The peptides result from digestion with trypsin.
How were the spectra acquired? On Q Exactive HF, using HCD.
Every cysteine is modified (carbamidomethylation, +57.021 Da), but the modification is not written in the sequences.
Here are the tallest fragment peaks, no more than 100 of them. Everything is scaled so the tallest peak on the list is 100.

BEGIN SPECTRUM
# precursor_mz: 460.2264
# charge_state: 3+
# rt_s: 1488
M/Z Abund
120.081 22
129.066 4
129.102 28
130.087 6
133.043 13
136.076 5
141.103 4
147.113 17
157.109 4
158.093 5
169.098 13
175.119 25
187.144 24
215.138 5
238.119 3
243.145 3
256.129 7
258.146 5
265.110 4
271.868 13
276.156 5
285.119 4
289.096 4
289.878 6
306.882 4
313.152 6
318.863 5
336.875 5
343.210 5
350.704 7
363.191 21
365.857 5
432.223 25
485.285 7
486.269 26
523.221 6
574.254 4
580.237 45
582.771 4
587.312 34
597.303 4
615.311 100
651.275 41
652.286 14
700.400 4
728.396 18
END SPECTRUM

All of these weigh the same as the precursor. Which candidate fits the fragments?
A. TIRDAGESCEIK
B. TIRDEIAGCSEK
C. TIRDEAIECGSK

TIRDEIAGCSEK, listed as B. Matched ions (b and y): 4 for A, 11 for B and 6 for C.

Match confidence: 99%
Fragment assignments: 147.11 [y1], 276.16 [y2], 363.19 [y3], 523.22 [y4], 580.24 [y5], 651.28 [y6], 582.77 [y10++], 215.14 [b2], 486.27 [b4], 615.31 [b5], 728.40 [b6], 129.10 [y1-H2O], 130.09 [y1-NH3], 258.15 [y2-H2O], 574.25 [y10-NH3++], 597.30 [b5-H2O], 187.14 [a2], 587.31 [a5], 700.40 [a6], 129.07 [internal-AG], 289.10 [internal-AGC], 133.04 [immonium C(cam)]